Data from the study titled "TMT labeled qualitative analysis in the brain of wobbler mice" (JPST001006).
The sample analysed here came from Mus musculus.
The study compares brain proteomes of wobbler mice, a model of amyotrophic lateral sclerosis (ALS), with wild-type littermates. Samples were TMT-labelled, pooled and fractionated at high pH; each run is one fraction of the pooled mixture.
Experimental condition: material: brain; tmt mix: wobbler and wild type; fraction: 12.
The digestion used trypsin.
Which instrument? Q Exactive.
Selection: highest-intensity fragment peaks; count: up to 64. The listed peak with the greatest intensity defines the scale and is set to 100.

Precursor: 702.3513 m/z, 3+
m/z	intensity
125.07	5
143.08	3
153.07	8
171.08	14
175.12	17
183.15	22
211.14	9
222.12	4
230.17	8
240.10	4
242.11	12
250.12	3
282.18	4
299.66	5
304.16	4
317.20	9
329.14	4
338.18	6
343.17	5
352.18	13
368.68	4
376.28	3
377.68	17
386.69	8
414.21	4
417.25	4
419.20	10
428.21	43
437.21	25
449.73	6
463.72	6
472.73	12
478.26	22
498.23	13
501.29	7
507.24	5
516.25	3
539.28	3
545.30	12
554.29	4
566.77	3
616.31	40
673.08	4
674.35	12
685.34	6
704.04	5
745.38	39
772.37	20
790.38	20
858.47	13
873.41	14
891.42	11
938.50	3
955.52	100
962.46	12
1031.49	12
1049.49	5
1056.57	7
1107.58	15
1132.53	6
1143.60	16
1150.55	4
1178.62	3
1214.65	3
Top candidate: (tmt)-SPSDSSTASTPIAEQIER
Posterior probability: 99%
PTMs: a TMT 6/10/11-plex tag on the N-terminus
Molecular formula: C84[13C]4H146N23[15N]O35
Calculated monoisotopic mass: 2104.0487 Da
Precursor error: -7.9 ppm
Matched intensity: 63%
Cleavages seen: 15 of 17
Protein match: Drebrin (Dbn1, Q9QXS6)
Protein positions: 385-402
Stretches of unproven order: P2-S3
Ions assigned:
- y1+, 175.12
- int PI-CO, 183.15
- int PI, 211.14
- whole tag, 230.17
- int PIA, 282.18
- y2+, 304.16
- b1+, 317.20
- int AEQ, 329.14
- y3+, 417.25
- y8++, 478.26
- b3+, 501.29
- int PIAEQ, 539.28
- y4+, 545.30
- b4+, 616.31
- y5+, 674.35
- b5-H2O+, 685.34
- y6+, 745.38
- b6-H2O+, 772.37
- b6+, 790.38
- y7+, 858.47
- b7-H2O+, 873.41
- b7+, 891.42
- y8-NH3+, 938.50
- y8+, 955.52
- b8+, 962.46
- b9-H2O+, 1031.49
- b9+, 1049.49
- y9+, 1056.57
- b10-H2O+, 1132.53
- y10+, 1143.60
- b10+, 1150.55
- y11+, 1214.65